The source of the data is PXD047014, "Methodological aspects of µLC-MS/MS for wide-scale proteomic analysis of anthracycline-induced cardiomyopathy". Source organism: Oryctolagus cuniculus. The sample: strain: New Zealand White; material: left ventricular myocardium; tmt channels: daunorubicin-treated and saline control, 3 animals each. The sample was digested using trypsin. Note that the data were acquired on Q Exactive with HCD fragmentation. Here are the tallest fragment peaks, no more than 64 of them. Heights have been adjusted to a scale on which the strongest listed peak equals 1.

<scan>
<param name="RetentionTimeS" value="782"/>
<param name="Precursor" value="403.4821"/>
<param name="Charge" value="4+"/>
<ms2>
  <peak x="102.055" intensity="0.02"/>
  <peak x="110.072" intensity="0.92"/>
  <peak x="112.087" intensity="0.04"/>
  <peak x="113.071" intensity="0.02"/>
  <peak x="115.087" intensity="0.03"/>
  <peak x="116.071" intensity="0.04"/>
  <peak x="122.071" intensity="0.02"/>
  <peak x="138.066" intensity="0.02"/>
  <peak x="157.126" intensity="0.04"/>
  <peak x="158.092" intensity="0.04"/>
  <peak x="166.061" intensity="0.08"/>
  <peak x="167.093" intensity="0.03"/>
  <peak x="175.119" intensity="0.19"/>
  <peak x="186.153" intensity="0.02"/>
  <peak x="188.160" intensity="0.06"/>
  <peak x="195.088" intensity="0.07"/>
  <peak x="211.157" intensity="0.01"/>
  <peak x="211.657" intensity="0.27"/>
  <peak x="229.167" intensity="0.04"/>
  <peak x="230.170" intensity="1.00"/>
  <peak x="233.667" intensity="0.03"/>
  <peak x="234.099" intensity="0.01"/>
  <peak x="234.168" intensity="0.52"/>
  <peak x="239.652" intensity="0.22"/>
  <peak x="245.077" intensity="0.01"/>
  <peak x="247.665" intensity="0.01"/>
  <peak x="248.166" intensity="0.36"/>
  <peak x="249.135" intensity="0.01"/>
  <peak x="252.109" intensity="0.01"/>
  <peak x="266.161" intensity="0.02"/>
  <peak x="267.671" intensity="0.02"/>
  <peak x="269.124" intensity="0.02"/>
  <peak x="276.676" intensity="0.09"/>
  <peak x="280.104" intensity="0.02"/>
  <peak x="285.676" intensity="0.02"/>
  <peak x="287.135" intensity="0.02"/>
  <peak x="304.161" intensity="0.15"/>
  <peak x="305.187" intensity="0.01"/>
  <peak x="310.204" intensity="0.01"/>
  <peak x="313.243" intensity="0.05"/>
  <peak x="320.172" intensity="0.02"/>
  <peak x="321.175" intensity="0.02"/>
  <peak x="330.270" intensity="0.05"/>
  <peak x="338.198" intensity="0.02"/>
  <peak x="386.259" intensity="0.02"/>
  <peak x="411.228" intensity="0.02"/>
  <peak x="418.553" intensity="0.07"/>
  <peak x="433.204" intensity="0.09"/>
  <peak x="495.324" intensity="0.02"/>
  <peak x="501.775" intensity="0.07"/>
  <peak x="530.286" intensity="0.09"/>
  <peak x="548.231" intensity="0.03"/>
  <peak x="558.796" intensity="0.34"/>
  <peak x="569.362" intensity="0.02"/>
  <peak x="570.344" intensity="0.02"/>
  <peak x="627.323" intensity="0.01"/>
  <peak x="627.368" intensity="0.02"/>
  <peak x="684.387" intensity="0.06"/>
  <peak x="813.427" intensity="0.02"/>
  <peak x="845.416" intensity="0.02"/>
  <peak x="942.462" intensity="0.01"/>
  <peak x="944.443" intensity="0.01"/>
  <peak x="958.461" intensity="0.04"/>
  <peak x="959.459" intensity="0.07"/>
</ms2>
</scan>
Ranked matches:
#1 (+229.16)-KHGGPK(+229.16)DEER (low)
#2 K(+229.16)HGGPK(+229.16)DEER (very low)
The fragments leave the site open.
Protein match: Superoxide dismutase [Cu-Zn] (SOD1, P09212) | Measured neutral mass: 1609.899 Da
Peak assignments for the first candidate: 230.17 = tag ion | 110.07 = Imm-H | 248.17 = b2++ | 558.80 = y8++ | 239.65 = b2-NH3++ | 175.12 = y1 | 304.16 = y2 | 433.20 = y3 | 276.68 = b3++ | 530.29 = y7++ | 195.09 = internal-HG | 501.78 = y6++ | 418.55 = y9+++ | 330.27 = a1 | 158.09 = y1-NH3 | 112.09 = Imm-R-NH3 | 548.23 = y4 | 167.09 = internal-HG-CO | 570.34 = internal-PK(+229.16)D | 102.06 = Imm-E | 569.36 = internal-GGPK(+229.16) | 287.14 = y2-NH3 | 495.32 = b2 | 267.67 = b3-H2O++ | 627.37 = internal-GPK(+229.16)D | 245.08 = internal-DE | 305.19 = b4++ | 627.32 = y9++ | 252.11 = internal-HGG